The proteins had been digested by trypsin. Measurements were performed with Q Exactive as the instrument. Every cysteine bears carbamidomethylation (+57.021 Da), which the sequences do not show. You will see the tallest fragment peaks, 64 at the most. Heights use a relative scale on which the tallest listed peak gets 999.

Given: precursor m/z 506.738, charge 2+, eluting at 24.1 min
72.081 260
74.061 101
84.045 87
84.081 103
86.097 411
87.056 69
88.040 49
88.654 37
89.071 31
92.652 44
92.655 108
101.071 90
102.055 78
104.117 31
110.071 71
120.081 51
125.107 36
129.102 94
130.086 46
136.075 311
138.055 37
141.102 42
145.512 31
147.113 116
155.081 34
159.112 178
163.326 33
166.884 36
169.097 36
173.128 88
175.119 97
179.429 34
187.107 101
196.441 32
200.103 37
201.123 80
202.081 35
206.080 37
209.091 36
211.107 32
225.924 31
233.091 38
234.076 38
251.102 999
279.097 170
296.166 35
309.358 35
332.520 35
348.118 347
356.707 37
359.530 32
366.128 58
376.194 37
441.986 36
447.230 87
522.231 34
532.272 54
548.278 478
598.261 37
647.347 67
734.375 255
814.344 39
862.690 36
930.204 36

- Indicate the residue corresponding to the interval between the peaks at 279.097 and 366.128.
  The distance between the peaks is 87.031, which fits the residue mass of serine (S), 87.032.

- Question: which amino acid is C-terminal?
  Arginine, R.

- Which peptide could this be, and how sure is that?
  DYSVTANSR 0.99

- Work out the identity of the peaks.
  175.12 y(1), 376.19 y(3), 447.23 y(4), 548.28 y(5), 647.35 y(6), 734.38 y(7), 279.10 b(2), 366.13 b(3), 348.12 b(3)-H2O, 88.04 a(1), 251.10 a(2), 159.11 int(SV-CO), 169.10 int(SV-H2O), 173.13 int(VT-CO), 187.11 int(SV), 201.12 int(VT), 202.08 int(NS), 72.08 immonium V, 74.06 immonium T, 87.06 immonium N, 136.08 immonium Y

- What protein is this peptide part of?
  L-lactate dehydrogenase (LDHA, A0A671XTK9), residues 107 to 115; it is shared, with other genes numbering 1.

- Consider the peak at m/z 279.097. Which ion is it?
  What appears at m/z 279.097 is b(2), namely the first 2 residues (DY), charge 1+.